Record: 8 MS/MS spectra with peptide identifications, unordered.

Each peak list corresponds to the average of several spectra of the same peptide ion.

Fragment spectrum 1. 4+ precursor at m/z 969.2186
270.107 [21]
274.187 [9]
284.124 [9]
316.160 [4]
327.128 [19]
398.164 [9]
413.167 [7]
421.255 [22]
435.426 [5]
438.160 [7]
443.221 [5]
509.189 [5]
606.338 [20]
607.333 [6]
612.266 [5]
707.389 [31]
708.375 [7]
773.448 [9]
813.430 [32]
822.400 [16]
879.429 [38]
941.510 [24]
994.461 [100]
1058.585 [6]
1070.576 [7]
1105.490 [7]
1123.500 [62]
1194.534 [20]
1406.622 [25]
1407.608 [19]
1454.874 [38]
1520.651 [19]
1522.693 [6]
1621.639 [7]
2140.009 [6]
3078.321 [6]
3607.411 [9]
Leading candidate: DKGWQVVKPGTVATDTVVNTGAEGGPDAEN[+0.9840]GDTGQFVR (confidence 90%)
Bonds covered: 13 of 37; From protein: Antigen 43 (flu, P39180)
Annotated peaks: 994.461 -> y9; 1123.500 -> y10; 879.429 -> y8; 813.430 -> b7; 707.389 -> y6; 1406.622 -> y13; 941.510 -> b8; 421.255 -> y3; 270.107 -> int(GPD); 606.338 -> y5; 1194.534 -> y11; 327.128 -> int(GGPD); 1407.608 -> y13 isotope; 1520.651 -> y15; 822.400 -> y7; 284.124 -> b3-NH3; 274.187 -> y2; 1105.490 -> y10-H2O; 413.167 -> int(PDAE); 1522.693 -> y31-NH3++; 607.333 -> y5 isotope

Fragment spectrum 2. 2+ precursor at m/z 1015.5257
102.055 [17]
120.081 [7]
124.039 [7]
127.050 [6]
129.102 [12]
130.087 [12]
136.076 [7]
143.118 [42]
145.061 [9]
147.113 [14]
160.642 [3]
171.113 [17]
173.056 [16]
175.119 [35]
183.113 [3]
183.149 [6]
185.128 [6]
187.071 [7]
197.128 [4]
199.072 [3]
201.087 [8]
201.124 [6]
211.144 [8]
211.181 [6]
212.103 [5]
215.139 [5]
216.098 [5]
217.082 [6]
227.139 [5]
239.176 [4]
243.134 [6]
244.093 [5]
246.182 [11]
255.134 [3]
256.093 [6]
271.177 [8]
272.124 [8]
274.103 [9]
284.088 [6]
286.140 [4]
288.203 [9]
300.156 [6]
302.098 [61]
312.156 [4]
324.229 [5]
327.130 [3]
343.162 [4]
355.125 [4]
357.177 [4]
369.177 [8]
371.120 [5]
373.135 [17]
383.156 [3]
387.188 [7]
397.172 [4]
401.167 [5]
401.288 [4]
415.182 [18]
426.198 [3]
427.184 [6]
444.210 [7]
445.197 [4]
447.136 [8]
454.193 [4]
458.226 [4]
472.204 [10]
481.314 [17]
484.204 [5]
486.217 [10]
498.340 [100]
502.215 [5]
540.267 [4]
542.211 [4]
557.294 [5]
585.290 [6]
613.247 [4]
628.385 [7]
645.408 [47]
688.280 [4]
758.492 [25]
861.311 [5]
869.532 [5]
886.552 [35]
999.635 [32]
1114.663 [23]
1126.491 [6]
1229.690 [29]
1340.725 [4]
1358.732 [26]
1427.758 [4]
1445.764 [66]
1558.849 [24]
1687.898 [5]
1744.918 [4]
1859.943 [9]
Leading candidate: AVN[+0.9840]GELSEDDIQLFPLLR (confidence 99%)
Bonds covered: 16 of 17; From protein: Glutaredoxin 2 (grxB, P0AC59)
Annotated peaks: 498.340 -> y4; 1445.764 -> y12; 302.098 -> int(N[+0.9840]GE); 645.408 -> y5; 143.118 -> a2; 175.119 -> y1; 886.552 -> y7; 999.635 -> y8; 1229.690 -> y10; 1358.732 -> y11; 758.492 -> y6; 1558.849 -> y13; 1114.663 -> y9; 415.182 -> int(N[+0.9840]GEL); 102.055 -> E immonium; 481.314 -> y4-NH3; 171.113 -> b2; 173.056 -> int(N[+0.9840]G); 472.204 -> b5; 1859.943 -> y16; 145.061 -> int(N[+0.9840]G-CO); 288.203 -> y2; 447.136 -> int(SEDD); 271.177 -> y2-NH3; 211.144 -> int(PL); 272.124 -> int(VN[+0.9840]G); 387.188 -> int(GELS); 187.071 -> int(GE); 444.210 -> a5; 120.081 -> F immonium; 628.385 -> y5-NH3; 183.149 -> int(PL-CO); 300.156 -> int(GEL); 1126.491 -> b11-H2O; 243.134 -> int(EL); 217.082 -> int(SE); 284.088 -> int(N[+0.9840]GE-H2O); 201.124 -> int(LS); 585.290 -> b6; 557.294 -> a6; 324.229 -> int(PLL); 1687.898 -> y14; 869.532 -> y7-NH3; 215.139 -> int(EL-CO); 401.167 -> int(VN[+0.9840]GE); 1744.918 -> y15; 401.288 -> y3; 1427.758 -> y12-H2O; 343.162 -> b4; 286.140 -> b3; 454.193 -> b5-H2O; 445.197 -> int(LSED); 357.177 -> int(DIQ); 1340.725 -> y11-H2O; 199.072 -> int(SE-H2O); 183.113 -> int(LS-H2O)

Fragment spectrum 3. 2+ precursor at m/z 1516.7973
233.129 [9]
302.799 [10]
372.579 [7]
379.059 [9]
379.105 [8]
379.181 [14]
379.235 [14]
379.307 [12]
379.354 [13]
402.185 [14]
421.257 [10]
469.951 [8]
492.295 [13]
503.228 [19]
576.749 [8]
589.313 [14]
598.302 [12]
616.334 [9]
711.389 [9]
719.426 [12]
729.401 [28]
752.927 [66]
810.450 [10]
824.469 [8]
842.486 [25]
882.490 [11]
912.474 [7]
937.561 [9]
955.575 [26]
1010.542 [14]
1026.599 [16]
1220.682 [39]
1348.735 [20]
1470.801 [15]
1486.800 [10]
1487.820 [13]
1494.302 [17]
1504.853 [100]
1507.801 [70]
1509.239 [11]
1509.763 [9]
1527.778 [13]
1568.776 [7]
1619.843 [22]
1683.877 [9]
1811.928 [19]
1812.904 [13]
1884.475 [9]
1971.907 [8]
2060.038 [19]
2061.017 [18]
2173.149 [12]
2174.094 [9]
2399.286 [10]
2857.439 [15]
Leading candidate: C[+57.0215]LQTLLLLAQ[+0.9840]EEDRQPLQYLNAFVR (confidence 98%)
Bonds covered: 16 of 24; From protein: Ribosomal protein S12 methylthiotransferase accessory factor YcaO (ycaO, P75838)
Annotated peaks: 1504.853 -> y12; 1507.801 -> precursor-H2O++; 752.927 -> y12++; 1220.682 -> y10; 729.401 -> b6; 955.575 -> b8; 842.486 -> b7; 1619.843 -> y13; 1348.735 -> y11; 2060.038 -> y17-H2O; 503.228 -> b4; 2061.017 -> y17-NH3; 1026.599 -> b9; 402.185 -> b3; 589.313 -> y5-NH3; 1010.542 -> y8; 492.295 -> y4; 1487.820 -> y12-NH3; 1812.904 -> b15; 719.426 -> y6; 2173.149 -> y18-H2O; 598.302 -> b5-H2O; 882.490 -> y7; 810.450 -> y13++; 421.257 -> y3; 2399.286 -> y20-H2O; 711.389 -> b6-H2O; 616.334 -> b5; 937.561 -> b8-H2O; 2174.094 -> y18-NH3; 824.469 -> b7-H2O

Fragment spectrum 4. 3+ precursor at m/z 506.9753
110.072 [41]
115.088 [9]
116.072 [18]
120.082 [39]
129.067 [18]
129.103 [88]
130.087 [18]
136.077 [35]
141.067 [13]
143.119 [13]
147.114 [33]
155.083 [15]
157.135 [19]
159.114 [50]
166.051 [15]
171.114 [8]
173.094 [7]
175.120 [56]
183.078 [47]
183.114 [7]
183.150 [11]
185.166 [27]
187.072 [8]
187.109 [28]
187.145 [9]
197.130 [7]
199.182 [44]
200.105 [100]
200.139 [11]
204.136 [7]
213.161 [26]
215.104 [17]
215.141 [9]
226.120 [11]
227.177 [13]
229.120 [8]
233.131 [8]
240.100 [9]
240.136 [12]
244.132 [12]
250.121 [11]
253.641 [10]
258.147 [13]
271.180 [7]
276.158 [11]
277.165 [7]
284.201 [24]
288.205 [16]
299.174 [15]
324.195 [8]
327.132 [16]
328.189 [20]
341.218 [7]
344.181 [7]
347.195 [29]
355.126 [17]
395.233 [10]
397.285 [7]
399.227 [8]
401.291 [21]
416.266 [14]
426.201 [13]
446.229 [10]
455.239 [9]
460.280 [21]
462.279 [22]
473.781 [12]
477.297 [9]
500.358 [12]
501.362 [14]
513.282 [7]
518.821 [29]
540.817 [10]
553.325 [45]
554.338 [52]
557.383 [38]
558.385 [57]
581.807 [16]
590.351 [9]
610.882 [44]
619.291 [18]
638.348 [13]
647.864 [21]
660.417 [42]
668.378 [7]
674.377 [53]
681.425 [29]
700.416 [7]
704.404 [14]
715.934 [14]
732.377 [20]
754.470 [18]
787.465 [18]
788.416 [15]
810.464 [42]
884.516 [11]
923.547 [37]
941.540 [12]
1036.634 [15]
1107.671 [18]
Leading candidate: AQVLALLEKHQLR (confidence 99%)
Bonds covered: 11 of 12; From protein: Succinyl-diaminopimelate desuccinylase (dapE, P0AED7)
Annotated peaks: 200.105 -> b2; 175.120 -> y1; 554.338 -> y9++; 183.078 -> b2-NH3; 553.325 -> y4; 610.882 -> y10++; 810.464 -> y6; 660.417 -> y11++; 110.072 -> H immonium; 923.547 -> y7; 681.425 -> y5; 518.821 -> y8++; 284.201 -> int(VLA); 462.279 -> y7++; 1107.671 -> y9; 288.205 -> y2; 299.174 -> b3; 1036.634 -> y8; 416.266 -> y3; 715.934 -> y12-NH3++; 395.233 -> b4-NH3; 277.165 -> y4++; 341.218 -> y5++; 397.285 -> int(VLAL); 271.180 -> a3

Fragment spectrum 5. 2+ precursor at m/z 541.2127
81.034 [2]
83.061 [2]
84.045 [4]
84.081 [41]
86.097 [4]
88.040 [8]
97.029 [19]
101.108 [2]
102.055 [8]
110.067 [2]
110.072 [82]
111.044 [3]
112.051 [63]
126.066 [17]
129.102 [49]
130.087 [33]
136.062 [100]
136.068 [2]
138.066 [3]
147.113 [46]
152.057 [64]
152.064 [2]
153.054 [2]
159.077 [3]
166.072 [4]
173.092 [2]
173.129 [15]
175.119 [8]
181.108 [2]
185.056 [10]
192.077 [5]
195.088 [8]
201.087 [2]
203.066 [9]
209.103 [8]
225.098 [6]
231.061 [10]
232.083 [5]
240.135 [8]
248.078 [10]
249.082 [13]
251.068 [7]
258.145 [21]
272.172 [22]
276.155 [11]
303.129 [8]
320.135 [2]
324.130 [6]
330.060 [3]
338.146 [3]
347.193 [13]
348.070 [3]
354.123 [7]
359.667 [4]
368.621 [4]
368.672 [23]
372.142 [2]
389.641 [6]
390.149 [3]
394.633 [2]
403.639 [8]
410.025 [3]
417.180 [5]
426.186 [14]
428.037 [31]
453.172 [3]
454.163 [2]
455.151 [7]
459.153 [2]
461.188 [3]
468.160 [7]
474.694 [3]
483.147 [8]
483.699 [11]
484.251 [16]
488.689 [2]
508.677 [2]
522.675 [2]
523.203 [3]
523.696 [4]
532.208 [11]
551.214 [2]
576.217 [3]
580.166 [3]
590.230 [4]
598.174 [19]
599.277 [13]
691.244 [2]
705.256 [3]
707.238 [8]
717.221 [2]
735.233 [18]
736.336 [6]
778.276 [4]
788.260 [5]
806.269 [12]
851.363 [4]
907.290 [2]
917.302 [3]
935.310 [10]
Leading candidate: DDDHDHAEK (confidence 99%)
Bonds covered: 8 of 8; From protein: High-affinity zinc uptake system protein ZnuA (znuA, P39172)
Annotated peaks: 110.072 -> H immonium; 129.102 -> y1-H2O; 147.113 -> y1; 84.081 -> K-NH3 immonium; 130.087 -> y1-NH3; 368.672 -> y6++; 258.145 -> y2-H2O; 598.174 -> b5; 735.233 -> b6; 484.251 -> y4; 426.186 -> y7++; 599.277 -> y5; 347.193 -> y3; 806.269 -> b7; 276.155 -> y2; 483.699 -> y8++; 532.208 -> precursor-H2O++; 935.310 -> b8; 231.061 -> b2; 203.066 -> a2; 403.639 -> b7++; 88.040 -> a1; 707.238 -> a6; 483.147 -> b4; 102.055 -> E immonium; 468.160 -> b8++; 455.151 -> a4; 324.130 -> int(DHA); 736.336 -> y6; 417.180 -> y7-H2O++; 788.260 -> b7-H2O; 778.276 -> a7; 84.045 -> E-H2O immonium; 851.363 -> y7; 359.667 -> y6-H2O++; 338.146 -> int(HAE); 453.172 -> int(DHAE); 917.302 -> b8-H2O; 580.166 -> b5-H2O; 390.149 -> int(HDH); 474.694 -> y8-H2O++; 461.188 -> int(HDHA); 717.221 -> b6-H2O; 320.135 -> int(HAE-H2O); 394.633 -> b7-H2O++; 101.108 -> K immonium; 459.153 -> b8-H2O++

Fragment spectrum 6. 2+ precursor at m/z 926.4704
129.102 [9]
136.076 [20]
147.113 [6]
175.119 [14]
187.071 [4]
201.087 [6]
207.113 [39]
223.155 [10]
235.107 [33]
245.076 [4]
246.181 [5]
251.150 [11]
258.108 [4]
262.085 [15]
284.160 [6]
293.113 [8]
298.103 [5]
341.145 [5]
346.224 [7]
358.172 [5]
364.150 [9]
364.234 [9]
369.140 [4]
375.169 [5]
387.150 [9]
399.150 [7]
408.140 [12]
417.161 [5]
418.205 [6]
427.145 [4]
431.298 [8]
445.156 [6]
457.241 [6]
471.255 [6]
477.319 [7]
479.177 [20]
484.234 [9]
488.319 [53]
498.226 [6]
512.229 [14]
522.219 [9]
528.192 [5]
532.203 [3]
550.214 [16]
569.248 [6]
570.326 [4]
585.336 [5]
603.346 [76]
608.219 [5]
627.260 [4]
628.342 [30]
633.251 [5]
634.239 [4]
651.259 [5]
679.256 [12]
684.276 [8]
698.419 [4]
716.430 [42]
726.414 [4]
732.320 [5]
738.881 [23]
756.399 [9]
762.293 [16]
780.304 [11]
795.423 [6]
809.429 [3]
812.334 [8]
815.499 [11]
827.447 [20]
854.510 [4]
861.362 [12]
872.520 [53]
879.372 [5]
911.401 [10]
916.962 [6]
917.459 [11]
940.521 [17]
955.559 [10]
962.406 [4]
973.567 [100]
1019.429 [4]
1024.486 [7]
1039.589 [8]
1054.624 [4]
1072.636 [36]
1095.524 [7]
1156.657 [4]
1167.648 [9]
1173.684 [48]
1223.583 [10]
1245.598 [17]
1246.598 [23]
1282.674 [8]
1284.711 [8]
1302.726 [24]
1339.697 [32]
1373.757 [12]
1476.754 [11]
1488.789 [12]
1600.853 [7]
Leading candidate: AYEDAETVTGVIN[+0.9840]GKVKG (confidence 99%)
Bonds covered: 13 of 17; From protein: Small ribosomal subunit protein bS1 (rpsA, P0AG67)
Annotated peaks: 973.567 -> y10; 603.346 -> y6; 488.319 -> y5; 872.520 -> y9; 1173.684 -> y12; 716.430 -> y7; 207.113 -> a2; 1072.636 -> y11; 235.107 -> b2; 1302.726 -> y13; 136.076 -> Y immonium; 479.177 -> b4; 550.214 -> b5; 762.293 -> b7-H2O; 679.256 -> b6; 861.362 -> b8-H2O; 1373.757 -> y14; 1488.789 -> y15; 408.140 -> int(YED); 780.304 -> b7; 815.499 -> y8; 917.459 -> precursor-H2O++; 955.559 -> y10-H2O; 364.150 -> b3; 522.219 -> a5; 293.113 -> int(YE); 1284.711 -> y13-H2O; 431.298 -> y4; 201.087 -> int(AE); 445.156 -> int(EDAE); 651.259 -> a6; 879.372 -> b8; 417.161 -> int(DAET); 245.076 -> int(ED); 1156.657 -> y12-NH3; 1054.624 -> y11-H2O; 187.071 -> int(DA); 962.406 -> b9-H2O; 1019.429 -> b10-H2O; 532.203 -> b5-H2O

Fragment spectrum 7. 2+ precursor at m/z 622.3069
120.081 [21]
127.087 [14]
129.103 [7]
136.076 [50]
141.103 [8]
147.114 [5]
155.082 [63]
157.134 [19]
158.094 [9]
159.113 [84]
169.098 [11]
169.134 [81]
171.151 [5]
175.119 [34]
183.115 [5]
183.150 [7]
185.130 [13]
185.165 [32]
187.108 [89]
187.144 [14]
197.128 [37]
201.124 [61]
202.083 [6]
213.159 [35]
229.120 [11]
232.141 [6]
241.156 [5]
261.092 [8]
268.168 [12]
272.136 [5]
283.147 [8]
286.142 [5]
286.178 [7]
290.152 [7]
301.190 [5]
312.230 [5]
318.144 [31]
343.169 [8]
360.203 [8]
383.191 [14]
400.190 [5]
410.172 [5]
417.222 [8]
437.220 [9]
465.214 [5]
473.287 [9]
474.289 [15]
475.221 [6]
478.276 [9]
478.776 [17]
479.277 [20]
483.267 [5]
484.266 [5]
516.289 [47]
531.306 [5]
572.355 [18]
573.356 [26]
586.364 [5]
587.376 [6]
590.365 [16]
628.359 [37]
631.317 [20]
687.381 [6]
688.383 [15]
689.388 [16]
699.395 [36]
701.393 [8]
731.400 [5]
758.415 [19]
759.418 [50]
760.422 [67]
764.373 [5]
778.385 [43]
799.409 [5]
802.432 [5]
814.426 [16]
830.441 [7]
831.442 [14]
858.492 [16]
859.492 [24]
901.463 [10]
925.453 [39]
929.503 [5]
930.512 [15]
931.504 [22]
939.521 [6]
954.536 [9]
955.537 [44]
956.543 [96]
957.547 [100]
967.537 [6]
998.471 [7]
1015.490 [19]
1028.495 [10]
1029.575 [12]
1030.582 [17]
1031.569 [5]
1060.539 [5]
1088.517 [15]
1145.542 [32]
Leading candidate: DINSDAPGWLR (confidence 90%)
Bonds covered: 8 of 10; From protein: High-affinity choline transport protein (betT, P0ABC9)
Annotated peaks: 201.124 -> a2; 628.359 -> y5; 699.395 -> y6; 175.119 -> y1; 1015.490 -> y9; 814.426 -> y7; 474.289 -> y3; 229.120 -> b2; 901.463 -> y8; 158.094 -> y1-NH3; 343.169 -> b3; 998.471 -> y9-NH3; 531.306 -> y4

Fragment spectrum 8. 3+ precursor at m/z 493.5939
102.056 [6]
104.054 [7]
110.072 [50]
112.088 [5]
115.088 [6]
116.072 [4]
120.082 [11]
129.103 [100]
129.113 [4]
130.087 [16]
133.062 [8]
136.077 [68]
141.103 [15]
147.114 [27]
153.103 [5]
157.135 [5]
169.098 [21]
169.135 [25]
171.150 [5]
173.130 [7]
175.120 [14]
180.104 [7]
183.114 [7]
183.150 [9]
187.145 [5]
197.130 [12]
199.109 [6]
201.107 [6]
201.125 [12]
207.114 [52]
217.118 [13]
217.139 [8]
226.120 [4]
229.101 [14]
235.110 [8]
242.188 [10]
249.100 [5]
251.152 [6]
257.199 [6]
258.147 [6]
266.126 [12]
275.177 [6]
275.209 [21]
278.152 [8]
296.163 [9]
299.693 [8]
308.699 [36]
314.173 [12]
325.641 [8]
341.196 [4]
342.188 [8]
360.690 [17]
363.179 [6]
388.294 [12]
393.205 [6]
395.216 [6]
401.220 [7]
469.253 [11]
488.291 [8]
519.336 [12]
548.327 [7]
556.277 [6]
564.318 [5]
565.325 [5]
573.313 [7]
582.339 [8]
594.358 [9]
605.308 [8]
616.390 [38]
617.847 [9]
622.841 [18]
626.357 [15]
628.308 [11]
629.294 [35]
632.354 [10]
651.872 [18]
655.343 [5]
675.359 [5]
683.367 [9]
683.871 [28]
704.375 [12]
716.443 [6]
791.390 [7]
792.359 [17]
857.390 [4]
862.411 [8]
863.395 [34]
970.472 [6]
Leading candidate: AYN[+0.9840]RELDPMIKK (confidence 99%)
Bonds covered: 8 of 11; From protein: Formate acetyltransferase 1 (pflB, P09373)
Annotated peaks: 129.103 -> y1-H2O; 136.077 -> Y immonium; 207.114 -> a2; 616.390 -> y5; 308.699 -> y5++; 863.395 -> b7; 147.114 -> y1; 275.209 -> y2; 622.841 -> y10++; 130.087 -> y1-NH3; 704.375 -> y11++; 519.336 -> y4; 388.294 -> y3; 235.110 -> b2; 342.188 -> int(PMI); 104.054 -> M immonium; 257.199 -> y2-H2O; 102.056 -> E immonium; 565.325 -> y9++; 112.088 -> R-NH3 immonium; 129.113 -> R immonium

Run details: Sample origin: Escherichia coli. Frag. method: HCD.